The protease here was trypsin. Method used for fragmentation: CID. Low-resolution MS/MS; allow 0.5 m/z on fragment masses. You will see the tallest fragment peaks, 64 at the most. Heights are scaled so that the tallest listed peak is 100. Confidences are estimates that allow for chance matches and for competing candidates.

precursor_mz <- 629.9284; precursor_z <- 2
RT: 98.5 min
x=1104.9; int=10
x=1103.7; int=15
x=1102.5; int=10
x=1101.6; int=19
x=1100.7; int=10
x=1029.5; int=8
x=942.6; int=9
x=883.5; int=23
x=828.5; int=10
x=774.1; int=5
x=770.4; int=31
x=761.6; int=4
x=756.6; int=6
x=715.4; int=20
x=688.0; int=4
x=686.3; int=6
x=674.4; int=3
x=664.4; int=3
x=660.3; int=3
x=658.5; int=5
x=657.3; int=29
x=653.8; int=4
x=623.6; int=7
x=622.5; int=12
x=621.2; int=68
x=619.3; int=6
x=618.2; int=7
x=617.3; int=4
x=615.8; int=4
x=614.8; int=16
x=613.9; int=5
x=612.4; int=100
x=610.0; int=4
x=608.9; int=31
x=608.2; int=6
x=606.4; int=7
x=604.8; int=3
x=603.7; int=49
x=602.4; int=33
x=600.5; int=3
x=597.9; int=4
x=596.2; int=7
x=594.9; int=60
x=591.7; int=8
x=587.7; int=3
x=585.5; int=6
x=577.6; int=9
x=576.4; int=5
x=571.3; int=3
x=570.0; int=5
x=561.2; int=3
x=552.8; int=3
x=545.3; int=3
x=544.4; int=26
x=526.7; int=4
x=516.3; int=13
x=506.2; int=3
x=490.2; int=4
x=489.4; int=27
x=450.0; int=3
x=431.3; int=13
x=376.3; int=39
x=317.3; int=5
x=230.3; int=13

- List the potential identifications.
  1) [TMT6plex]-SNLLLLK[TMT6plex] (confidence 0.90)
2) [TMT6plex]-SNILILK[TMT6plex] (confidence 0.10)
Mass alone cannot separate the I and L versions.

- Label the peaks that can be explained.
  376.3 (y1), 489.4 (y2), 602.4 (y3), 715.4 (y4), 828.5 (y5), 942.6 (y6), 317.3 (b1), 431.3 (b2), 544.4 (b3), 657.3 (b4), 770.4 (b5), 883.5 (b6), 585.5 (y3-NH3), 516.3 (a3), 621.2 (parent-H2O++), 490.2 (y2 isotope), 545.3 (b3 isotope)